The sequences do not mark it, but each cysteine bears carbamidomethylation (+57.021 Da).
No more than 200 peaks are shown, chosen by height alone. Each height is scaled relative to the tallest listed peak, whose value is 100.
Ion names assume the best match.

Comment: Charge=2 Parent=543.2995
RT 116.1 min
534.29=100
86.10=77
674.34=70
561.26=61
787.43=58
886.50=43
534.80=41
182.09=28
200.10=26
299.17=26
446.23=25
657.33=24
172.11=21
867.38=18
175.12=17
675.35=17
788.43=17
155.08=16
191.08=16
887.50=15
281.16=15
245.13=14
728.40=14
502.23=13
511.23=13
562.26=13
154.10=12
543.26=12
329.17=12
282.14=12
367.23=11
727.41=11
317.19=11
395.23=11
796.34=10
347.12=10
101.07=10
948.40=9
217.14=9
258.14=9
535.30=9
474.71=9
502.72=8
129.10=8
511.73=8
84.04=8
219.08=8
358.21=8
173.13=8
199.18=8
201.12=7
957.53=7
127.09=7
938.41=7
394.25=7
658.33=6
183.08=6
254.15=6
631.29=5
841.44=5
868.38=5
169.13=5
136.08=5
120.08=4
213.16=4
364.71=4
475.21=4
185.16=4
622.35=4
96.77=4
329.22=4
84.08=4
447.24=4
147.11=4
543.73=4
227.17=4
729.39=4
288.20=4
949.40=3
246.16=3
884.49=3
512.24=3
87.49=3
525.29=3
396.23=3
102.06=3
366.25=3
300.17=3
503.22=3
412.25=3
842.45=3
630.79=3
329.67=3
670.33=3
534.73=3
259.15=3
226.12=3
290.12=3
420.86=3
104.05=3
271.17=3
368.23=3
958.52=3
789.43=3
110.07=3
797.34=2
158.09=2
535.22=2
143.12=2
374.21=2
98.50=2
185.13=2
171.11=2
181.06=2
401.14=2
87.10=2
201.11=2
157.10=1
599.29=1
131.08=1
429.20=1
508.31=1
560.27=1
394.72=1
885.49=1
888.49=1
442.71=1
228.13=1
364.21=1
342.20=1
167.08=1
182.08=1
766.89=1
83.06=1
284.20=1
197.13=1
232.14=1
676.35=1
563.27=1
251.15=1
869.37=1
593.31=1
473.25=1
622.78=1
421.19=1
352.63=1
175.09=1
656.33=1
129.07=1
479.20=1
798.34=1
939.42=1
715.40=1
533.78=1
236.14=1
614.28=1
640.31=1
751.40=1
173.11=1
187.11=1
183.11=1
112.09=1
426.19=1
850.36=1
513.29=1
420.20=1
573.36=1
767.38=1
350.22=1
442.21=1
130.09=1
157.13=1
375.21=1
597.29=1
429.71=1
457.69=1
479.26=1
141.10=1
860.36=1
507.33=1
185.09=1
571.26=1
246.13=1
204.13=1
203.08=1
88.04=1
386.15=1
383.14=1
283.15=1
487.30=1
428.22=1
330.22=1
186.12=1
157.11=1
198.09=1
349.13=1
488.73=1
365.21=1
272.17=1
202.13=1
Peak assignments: Imm-E-H2O (84.04), Imm-L/I (86.10), Imm-L/I iso1 (87.10), Imm-D (88.04), a1 (101.07), Imm-E (102.06), Imm-R-NH3 (112.09), internal AV-CO (143.12), y1-H2O (157.11), y1-NH3 (158.09), internal AV (171.11), a2 (172.11), y1 (175.12), b2-H2O (182.09), b2-NH3 (183.08), internal VL-CO (185.16), internal LL-CO (199.18), b2 (200.10), b2 iso1 (201.11), internal VL (213.16), internal LL (227.17), y2 (246.16), a3 (271.17), b3-H2O (281.16), b3-NH3 (282.14), b3-NH3 iso1 (283.15), internal AVL (284.20), b3 (299.17), b3 iso1 (300.17), y3 (317.19), internal LLD (342.20), b4-NH3 (395.23), b4-NH3 iso1 (396.23), b4 (412.25), y4-H2O (428.22), y4 (446.23), y4 iso1 (447.24), y9++ (479.26), b5-H2O (507.33), b5-NH3 (508.31), precursor-H2O++ (534.29), precursor-H2O++ iso1 (534.80), precursor-H2O++ iso2 (535.30), y5 (561.26), y5 iso1 (562.26), y5 iso2 (563.27), b6-H2O (622.35), y6-H2O (656.33), y6 (674.34), y6 iso1 (675.35), y6 iso2 (676.35), b7-H2O (751.40), y7 (787.43), y7 iso1 (788.43), y7 iso2 (789.43), y8 (886.50), y8 iso1 (887.50), y8 iso2 (888.49), y9 (957.53)
Shortlist:
1. QAVLLDEAAR: confident
Formula: C46H80N14O16; Precursor error: -3.0 ppm; Explained intensity: 60%; Bonds covered: 9 of 9; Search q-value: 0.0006; Order not fixed by the main ion series: none

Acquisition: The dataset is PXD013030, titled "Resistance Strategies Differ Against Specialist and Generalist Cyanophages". Sample details: organism: Synechococcus; treatment: cyanophage infection. enzyme=trypsin. Which instrument and fragmentation? Q Exactive and HCD.